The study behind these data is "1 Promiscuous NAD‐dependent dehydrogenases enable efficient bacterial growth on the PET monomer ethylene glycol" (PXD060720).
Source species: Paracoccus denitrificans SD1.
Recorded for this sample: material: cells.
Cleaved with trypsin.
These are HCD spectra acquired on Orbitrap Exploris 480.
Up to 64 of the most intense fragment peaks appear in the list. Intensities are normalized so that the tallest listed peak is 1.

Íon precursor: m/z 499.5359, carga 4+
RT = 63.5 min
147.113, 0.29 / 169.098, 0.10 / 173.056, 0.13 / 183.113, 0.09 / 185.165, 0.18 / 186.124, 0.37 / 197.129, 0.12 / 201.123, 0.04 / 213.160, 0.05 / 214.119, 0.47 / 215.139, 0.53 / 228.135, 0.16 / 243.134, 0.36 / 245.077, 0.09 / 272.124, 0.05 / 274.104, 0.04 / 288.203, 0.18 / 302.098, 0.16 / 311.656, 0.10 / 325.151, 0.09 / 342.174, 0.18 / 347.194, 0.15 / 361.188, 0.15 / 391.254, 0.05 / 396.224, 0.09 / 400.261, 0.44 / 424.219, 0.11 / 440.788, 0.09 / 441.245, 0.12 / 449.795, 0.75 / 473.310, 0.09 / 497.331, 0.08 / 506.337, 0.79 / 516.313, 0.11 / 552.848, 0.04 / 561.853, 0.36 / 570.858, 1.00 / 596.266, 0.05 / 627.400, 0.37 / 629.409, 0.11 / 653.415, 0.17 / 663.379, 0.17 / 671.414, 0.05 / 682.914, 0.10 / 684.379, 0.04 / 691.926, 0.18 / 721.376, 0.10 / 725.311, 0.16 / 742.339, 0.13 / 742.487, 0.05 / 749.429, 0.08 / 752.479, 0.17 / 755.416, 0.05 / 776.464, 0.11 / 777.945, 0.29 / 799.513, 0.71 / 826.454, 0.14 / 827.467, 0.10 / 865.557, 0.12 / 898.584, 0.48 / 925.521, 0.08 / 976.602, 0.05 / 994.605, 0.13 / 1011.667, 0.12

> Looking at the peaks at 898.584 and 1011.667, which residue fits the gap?
The difference is 113.083, which corresponds to leucine or isoleucine (L/I), residue mass 113.084.

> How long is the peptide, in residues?
19 residues long.

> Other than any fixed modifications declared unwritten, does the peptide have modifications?
No.

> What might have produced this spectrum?
GAVNVGDELEIVGIRPTKK
ID confidence: 99%

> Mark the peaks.
147.113: y1, 473.310: y4, 629.409: y5, 742.487: y6, 799.513: y7, 400.261: y7^2, 898.584: y8, 449.795: y8^2, 1011.667: y9, 506.337: y9^2, 570.858: y10^2, 627.400: y11^2, 691.926: y12^2, 749.429: y13^2, 777.945: y14^2, 228.135: b3, 342.174: b4, 441.245: b5, 742.339: b8, 391.254: y7-18^2, 440.788: y8-18^2, 497.331: y9-18^2, 561.853: y10-18^2, 682.914: y12-18^2, 925.521: y17-17^2, 325.151: b4-17, 424.219: b5-17, 596.266: b7-17, 725.311: b8-17, 173.056: internal GD, 185.165: internal IV-28, 186.124: internal VN-28, 213.160: internal IV, 214.119: internal VN, 215.139: internal EL-28, 243.134: internal EL, 245.077: internal DE, 272.124: internal VGD, 302.098: internal GDE